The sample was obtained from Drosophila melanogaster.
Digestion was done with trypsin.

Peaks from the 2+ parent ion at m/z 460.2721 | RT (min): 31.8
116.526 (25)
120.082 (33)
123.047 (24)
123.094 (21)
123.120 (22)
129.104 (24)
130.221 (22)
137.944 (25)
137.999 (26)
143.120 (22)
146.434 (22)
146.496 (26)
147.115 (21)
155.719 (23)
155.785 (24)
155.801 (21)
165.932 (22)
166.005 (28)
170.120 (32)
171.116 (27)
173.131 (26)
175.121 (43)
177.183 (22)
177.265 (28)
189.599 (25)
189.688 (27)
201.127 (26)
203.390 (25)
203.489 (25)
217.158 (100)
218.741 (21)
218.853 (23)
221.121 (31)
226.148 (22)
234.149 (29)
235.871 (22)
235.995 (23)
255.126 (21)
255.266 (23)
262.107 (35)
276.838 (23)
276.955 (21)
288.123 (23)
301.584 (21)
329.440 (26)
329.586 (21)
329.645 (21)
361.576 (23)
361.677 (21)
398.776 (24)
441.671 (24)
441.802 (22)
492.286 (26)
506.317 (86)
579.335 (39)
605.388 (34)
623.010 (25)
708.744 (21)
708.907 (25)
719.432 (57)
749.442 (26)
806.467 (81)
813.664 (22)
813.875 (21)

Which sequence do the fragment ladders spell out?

The precursor appears at m/z 460.2721 with charge 2+; its neutral mass is 918.530 Da.

y series, C-terminal end first, starting from the mass of water plus a proton (19.018):
y1 175.121: +156.103 = R
y? 506.317: +331.196 = a stretch of undetermined residues
y? 605.388: +99.071 = V
y? 719.432: +114.044 = N
y? 806.467: +87.035 = S
From the last y ion up to MH+: 113.07 = L/I

Combined: LSNV[331.196 Da]R. These steps give only the mass of each gap. Mass does not tell L from I, so L stands for either.

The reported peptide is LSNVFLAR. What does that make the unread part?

- FLA: calculated 331.190, observed 331.196
Total: 918.529 Da calculated, 918.530 Da from the precursor.

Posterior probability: 0.98
Peak labels:
175.12 y1
506.32 y4
605.39 y5
719.43 y6
806.47 y7
201.13 b2
173.13 a2
120.08 imm. F